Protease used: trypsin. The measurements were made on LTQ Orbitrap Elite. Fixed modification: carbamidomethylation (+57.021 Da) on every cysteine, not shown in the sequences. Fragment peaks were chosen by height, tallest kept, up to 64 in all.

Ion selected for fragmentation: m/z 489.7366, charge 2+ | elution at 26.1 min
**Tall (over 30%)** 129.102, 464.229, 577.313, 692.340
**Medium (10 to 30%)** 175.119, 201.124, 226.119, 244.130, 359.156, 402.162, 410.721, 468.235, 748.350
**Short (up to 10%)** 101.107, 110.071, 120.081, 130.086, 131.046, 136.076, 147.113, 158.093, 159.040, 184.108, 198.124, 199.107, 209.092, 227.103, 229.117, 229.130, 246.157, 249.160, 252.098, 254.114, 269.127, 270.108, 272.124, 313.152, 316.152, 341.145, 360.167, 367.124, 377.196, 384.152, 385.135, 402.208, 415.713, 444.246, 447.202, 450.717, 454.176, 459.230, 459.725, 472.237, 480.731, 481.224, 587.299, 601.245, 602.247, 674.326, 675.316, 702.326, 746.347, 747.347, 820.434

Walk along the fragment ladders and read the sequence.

The precursor at m/z 489.7366 with charge 2+ has a neutral mass of 977.459 Da.

Start at 19.018 (water plus a proton) and follow the y series from the C-terminus:
y1 175.119: +156.101 = R
y2 246.157: +71.038 = A
y3 377.196: +131.039 = M
y4 464.229: +87.033 = S
y5 577.313: +113.084 = L/I
y6 692.340: +115.027 = D
y7 820.434: +128.094 = K
Last y ion to MH+: 158.03 = D with the terminal +43.01

b series, read from the N-terminus, starting from a proton (1.007):
b1 159.040: +158.033 = D with the terminal +43.01
b3 402.162: +243.122 = a mass that would fit D + K, or R + S

Spectrum assigned to (+43.01)-DKDLSMAR (calc. 977.460 Da). Telling L from I takes more than these masses.

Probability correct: 90%
Identified fragments: immonium K at 101.11; a_1 at 131.05; y_1-17 at 158.09; b_1 at 159.04; y_1 at 175.12; int. LS at 201.12; int. DL at 229.12; y_2-17 at 229.13; int. KD at 244.13; y_2 at 246.16; b_2-18 at 269.13; b_2-17 at 270.11; int. DLS at 316.15; y_3-17 at 360.17; y_3 at 377.20; b_3-18 at 384.15; b_3-17 at 385.14; b_3 at 402.16; y_7-17^2 at 402.21; y_7^2 at 410.72; int. KDLS at 444.25; y_4-17 at 447.20; y_4 at 464.23; prec-18^2 at 480.73; prec-17^2 at 481.22; y_5 at 577.31; y_6-18 at 674.33; y_6-17 at 675.32; y_6 at 692.34; y_7 at 820.43